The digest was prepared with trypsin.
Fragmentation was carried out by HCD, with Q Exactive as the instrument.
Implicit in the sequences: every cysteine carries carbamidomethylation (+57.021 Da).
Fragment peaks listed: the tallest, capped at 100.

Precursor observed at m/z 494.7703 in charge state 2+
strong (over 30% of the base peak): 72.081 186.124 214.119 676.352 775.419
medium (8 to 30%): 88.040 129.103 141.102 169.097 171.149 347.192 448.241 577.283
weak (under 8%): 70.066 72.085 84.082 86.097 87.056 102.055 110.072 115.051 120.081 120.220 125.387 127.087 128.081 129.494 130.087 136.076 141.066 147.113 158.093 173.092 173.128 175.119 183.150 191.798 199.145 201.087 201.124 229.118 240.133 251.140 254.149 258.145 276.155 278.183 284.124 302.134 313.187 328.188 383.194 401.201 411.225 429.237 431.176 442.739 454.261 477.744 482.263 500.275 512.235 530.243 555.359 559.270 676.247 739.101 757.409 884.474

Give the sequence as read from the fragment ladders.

The precursor ion at m/z 494.7703 carries charge 2+, so its neutral mass is 987.526 Da.

Series: y; read from: C-terminus; start: water plus a proton (19.018):
y1 147.113: +128.095 = K
y2 276.155: +129.042 = E
y3 347.192: +71.037 = A
y4 448.241: +101.049 = T
y5 577.283: +129.042 = E
y6 676.352: +99.069 = V
y7 775.419: +99.067 = V
Delta (MH+ - last y): 213.11 = a gap (could be G + R, or N + V, in either order)

b-ion ladder, read starting at the N-terminus, from a single proton (1.007):
b2 214.119: +213.112 = a gap (could be G + R, or N + V, in either order)
b3 313.187: +99.068 = V

Together the steps give <213.112>VVETAEK, with each open stretch written as its mass.

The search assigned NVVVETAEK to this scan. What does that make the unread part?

NV weighs 213.111, for the gap of 213.112.
The peptide's calculated mass is 987.524 Da.

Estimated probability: 99%
Fragment matches:
mz,ion
147.113,y1
276.155,y2
347.192,y3
448.241,y4
577.283,y5
676.352,y6
775.419,y7
214.119,b2
313.187,b3
129.103,y1-H2O
130.087,y1-NH3
258.145,y2-H2O
559.270,y5-H2O
757.409,y7-H2O
429.237,y8-NH3(2+)
87.056,a1
186.124,a2
171.149,VV-CO internal
173.092,TA internal
199.145,VV internal
201.087,AE internal
201.124,VE-CO internal
229.118,VE internal
284.124,ETA-H2O internal
302.134,ETA internal
328.188,VVE internal
401.201,VETA internal
431.176,ETAE internal
72.081,imm(V)
84.082,imm(K-NH3)
102.055,imm(E)